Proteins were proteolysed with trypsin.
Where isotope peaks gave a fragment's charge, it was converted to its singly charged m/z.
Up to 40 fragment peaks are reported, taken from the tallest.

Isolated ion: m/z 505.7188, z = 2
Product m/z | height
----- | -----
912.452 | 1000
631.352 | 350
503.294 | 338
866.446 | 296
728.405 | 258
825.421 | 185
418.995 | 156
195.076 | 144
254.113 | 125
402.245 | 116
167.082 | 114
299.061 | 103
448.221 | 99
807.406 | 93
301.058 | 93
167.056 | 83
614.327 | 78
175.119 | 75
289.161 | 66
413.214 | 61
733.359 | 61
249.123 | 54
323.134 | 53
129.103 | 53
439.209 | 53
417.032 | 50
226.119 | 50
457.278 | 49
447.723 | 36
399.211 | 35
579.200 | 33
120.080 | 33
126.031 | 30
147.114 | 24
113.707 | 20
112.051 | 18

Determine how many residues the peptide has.
Number of residues: 8.

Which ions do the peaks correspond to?
175.12,y1
289.16,y2
402.25,y3
503.29,y4
631.35,y5
728.41,y6
614.33,y5-NH3

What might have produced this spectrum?
DS[Phospho]PQTLNR (confidence 0.99)

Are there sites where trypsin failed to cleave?
Missed sites: 0.

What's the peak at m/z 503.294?
The signal at m/z 503.294 is annotated y4: the last 4 residues (TLNR), charge 1+.